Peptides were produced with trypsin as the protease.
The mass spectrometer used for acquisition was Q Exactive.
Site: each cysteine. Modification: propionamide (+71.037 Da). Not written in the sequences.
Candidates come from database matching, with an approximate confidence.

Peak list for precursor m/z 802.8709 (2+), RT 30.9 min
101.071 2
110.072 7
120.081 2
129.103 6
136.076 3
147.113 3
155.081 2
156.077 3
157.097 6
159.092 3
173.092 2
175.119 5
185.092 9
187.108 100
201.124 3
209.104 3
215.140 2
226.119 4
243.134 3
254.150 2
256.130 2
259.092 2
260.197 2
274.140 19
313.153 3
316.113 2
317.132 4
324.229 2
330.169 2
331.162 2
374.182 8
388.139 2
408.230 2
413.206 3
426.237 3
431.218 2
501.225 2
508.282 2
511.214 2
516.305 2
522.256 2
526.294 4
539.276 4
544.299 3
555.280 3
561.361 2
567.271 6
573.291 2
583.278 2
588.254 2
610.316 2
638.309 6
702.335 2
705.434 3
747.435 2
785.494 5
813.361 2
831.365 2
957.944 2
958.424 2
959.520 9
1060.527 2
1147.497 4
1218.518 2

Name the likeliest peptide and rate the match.
ATASLEEESNDALSPA, 0.99

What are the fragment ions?
187.11 -> y2, 274.14 -> y3, 173.09 -> b2, 331.16 -> b4, 573.29 -> b6, 702.34 -> b7, 831.37 -> b8, 1218.52 -> b12, 256.13 -> y3-H2O, 155.08 -> b2-H2O, 226.12 -> b3-H2O, 313.15 -> b4-H2O, 426.24 -> b5-H2O, 555.28 -> b6-H2O, 813.36 -> b8-H2O, 157.10 -> internal-SP-CO, 185.09 -> internal-SP, 201.12 -> internal-SL, 215.14 -> internal-LE-CO, 243.13 -> internal-LE, 259.09 -> internal-EE, 330.17 -> internal-SLE, 388.14 -> internal-EEE

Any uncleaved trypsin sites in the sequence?
Zero missed sites.

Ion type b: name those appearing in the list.
b2, b4, b6, b7, b8 and b12.